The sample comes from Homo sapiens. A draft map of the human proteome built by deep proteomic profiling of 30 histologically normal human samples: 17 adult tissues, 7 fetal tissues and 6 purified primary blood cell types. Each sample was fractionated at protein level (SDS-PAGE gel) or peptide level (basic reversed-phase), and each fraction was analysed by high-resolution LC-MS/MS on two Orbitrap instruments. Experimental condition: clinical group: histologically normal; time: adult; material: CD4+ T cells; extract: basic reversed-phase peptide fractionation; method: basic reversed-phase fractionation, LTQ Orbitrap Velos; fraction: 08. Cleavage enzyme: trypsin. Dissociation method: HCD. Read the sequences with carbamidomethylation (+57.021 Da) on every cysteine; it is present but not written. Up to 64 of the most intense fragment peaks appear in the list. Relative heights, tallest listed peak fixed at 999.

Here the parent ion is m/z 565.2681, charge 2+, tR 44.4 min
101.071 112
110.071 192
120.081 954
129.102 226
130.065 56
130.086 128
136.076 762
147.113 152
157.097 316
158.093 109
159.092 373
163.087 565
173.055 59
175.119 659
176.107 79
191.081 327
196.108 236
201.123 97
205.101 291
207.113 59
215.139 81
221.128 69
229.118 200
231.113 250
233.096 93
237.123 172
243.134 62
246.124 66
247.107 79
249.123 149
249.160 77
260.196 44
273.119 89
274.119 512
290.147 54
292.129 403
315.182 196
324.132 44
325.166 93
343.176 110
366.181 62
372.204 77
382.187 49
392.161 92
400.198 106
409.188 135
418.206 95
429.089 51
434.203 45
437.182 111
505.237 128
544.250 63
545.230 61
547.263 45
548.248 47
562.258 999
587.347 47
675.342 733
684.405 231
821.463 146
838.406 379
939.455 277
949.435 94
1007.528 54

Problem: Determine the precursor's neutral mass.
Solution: 1128.522 Da, the result of (m/z minus 1.00728) times 2.

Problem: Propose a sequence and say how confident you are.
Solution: (carb)-FTYLGSQDR (99%)

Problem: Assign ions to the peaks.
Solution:
ion	m/z
y5	562.258
immonium F	120.081
immonium Y	136.076
y6	675.342
y1	175.119
a1	163.087
b2-H2O	274.119
b2	292.129
y7	838.406
b1	191.081
y8	939.455
y4	505.237
immonium Q	101.071
b3-H2O	437.182
y1-NH3	158.093
y3-H2O	400.198
y3	418.206
y2-NH3	273.119
y5-H2O	544.250
y5-NH3	545.230
y2	290.147

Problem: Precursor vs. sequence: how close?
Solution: Against the calculated m/z of 565.2673, the error is +1.5 ppm.

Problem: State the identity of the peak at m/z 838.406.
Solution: m/z 838.406 represents y7, namely the last 7 residues (YLGSQDR), charge 1+.

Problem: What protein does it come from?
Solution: Zinc finger CCCH-type antiviral protein 1 (ZC3HAV1, Q7Z2W4), residues 297 to 305.

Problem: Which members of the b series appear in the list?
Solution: b1 and b2.